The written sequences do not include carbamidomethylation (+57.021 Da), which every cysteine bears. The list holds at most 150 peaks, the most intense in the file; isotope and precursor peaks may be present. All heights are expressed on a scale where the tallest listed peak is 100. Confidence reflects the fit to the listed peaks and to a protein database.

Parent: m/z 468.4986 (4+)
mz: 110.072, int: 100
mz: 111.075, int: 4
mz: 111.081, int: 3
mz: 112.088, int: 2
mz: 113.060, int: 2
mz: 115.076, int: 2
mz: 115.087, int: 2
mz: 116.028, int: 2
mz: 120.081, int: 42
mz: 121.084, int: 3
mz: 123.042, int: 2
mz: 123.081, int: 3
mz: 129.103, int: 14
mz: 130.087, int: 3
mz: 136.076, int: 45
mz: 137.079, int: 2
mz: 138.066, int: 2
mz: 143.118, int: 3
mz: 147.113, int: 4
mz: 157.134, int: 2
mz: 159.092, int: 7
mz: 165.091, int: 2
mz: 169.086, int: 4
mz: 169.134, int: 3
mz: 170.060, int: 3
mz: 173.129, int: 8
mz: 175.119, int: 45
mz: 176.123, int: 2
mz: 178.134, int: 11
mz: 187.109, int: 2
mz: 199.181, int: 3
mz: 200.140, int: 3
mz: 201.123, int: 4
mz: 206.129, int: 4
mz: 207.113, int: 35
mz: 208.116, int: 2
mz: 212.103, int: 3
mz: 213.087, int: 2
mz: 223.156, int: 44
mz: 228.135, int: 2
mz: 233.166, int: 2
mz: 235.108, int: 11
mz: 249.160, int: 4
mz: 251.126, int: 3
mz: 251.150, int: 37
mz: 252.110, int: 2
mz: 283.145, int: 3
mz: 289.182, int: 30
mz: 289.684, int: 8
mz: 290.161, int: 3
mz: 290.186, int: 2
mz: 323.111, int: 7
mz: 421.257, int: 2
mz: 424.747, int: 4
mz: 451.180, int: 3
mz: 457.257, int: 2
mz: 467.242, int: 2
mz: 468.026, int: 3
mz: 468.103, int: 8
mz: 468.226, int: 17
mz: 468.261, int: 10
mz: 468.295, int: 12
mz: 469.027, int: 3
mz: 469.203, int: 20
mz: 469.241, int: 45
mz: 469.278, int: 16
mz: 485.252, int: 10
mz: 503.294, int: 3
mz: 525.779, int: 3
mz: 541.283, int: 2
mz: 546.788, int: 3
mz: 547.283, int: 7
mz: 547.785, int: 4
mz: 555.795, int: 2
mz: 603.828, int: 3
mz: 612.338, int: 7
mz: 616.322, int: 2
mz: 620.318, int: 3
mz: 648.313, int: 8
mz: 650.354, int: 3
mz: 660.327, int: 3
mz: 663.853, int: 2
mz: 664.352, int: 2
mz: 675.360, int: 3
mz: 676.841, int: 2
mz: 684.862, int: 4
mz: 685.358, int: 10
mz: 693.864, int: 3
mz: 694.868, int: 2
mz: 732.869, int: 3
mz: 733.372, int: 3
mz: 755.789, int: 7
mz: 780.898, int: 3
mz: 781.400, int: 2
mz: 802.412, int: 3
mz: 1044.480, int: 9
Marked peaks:
| m/z | ion |
|---|---|
| 175.119 | y1 |
| 289.182 | y4^2 |
| 424.747 | y6^2 |
| 555.795 | y8^2 |
| 612.338 | y9^2 |
| 693.864 | y10^2 |
| 251.150 | b2 |
| 485.252 | b4 |
| 648.313 | b5 |
| 675.360 | y5-NH3 |
| 546.788 | y8-H2O^2 |
| 547.283 | y8-NH3^2 |
| 603.828 | y9-NH3^2 |
| 684.862 | y10-H2O^2 |
| 685.358 | y10-NH3^2 |
| 802.412 | y12-NH3^2 |
| 223.156 | a2 |
| 457.257 | a4 |
| 620.318 | a5 |
| 173.129 | internal LS-CO |
| 201.123 | internal LS |
| 207.113 | internal SF-CO |
| 235.108 | internal SF |
| 110.072 | H immonium |
| 112.088 | R-NH3 immonium |
| 120.081 | F immonium |
| 136.076 | Y immonium |
| 111.075 | H immonium iso1 |
| 121.084 | F immonium iso1 |
| 137.079 | Y immonium iso1 |
| 176.123 | y1 iso1 |
| 208.116 | internal SF-CO iso1 |
| 289.684 | y4^2 iso1 |
| 290.186 | y4^2 iso2 |
| 547.785 | y8-NH3^2 iso1 |
Proposed peptide: HLSFYIFDRDVFRR (0.99)
Chemical formula: C88H127N25O21
Monoisotopic mass: 1869.9638 Da
Matched intensity: 62%
Cleavages seen: 7 of 13
Order not shown by the fragments: H1-L2, S3-F4, F7-D8, R9-D10, V11-R13

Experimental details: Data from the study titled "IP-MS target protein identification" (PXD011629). Experimental condition: material: SDS-PAGE gel band of immunoprecipitate; treatment: immunoprecipitation with monoclonal antibody; extract: antibody pull-down, in-gel digest. For digestion, trypsin was used. How were the ions fragmented? By HCD.